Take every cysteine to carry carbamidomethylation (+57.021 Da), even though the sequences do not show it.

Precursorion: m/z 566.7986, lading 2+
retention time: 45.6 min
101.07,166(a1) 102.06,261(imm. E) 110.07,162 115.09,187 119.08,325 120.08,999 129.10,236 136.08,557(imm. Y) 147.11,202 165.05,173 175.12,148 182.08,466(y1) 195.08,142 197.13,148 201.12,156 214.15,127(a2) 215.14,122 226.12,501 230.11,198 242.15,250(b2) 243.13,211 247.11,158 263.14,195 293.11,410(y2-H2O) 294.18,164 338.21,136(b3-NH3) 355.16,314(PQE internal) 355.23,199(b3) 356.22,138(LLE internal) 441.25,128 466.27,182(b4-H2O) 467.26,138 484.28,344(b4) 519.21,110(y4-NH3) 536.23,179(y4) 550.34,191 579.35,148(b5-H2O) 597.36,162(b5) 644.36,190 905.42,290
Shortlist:
1. QLLEIPQEY (prob. 0.99)
Mods: none | Elemental formula: C52H81N11O17 | Error: +1.3 ppm | Explained intensity: 44% | Cleavages seen: 5 of 8 | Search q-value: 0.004 | Precursor neutral mass: 1131.583 Da | Cleavage: one end was not made by the enzyme

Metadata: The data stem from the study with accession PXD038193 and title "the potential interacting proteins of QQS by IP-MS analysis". Sample source (organism): Arabidopsis thaliana. Sample details: material: anthers; time: flower stage 12-15; genotype: QQS overexpression (35S:QQS-Flag); extract: anti-FLAG immunoprecipitation. The peptides come from proteins digested with trypsin. The fragmentation method was HCD, and the measurements were made on LTQ.